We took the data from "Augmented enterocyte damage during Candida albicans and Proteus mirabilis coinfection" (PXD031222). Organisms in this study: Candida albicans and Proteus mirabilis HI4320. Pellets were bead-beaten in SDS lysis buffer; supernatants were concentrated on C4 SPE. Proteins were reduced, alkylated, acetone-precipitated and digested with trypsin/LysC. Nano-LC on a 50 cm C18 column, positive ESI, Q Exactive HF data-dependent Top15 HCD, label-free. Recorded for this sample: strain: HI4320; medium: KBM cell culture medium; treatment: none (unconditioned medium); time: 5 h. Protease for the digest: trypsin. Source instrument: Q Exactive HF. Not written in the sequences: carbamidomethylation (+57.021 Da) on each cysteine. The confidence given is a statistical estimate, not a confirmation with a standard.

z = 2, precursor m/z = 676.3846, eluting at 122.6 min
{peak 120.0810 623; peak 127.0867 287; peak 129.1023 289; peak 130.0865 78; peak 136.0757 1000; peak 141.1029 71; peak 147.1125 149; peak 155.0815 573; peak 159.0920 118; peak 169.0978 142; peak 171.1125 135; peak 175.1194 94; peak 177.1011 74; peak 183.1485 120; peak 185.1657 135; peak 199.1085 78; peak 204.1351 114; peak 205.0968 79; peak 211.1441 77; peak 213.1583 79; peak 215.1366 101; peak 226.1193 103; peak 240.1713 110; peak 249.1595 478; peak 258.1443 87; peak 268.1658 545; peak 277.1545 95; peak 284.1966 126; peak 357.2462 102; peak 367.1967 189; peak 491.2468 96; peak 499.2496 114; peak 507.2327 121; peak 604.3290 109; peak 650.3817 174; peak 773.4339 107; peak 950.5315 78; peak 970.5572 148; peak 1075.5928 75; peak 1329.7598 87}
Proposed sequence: LYGPTGIGLLYGK (strong)
PTMs: none; Intensity explained: 37%; Backbone bonds with an ion: 5 of 12; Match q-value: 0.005; Organism: Proteus mirabilis; Measured neutral mass: 1350.755 Da; Stretches of unproven order: L1-Y2, G3-I7, G8-L10
Ions assigned: 129.1023 is y1-H2O, 130.0865 is y1-NH3, 136.0757 is Imm-Y, 147.1125 is y1, 204.1351 is y2, 249.1595 is a2, 277.1545 is b2, 284.1966 is internal IGL, 367.1967 is y3, 650.3817 is y6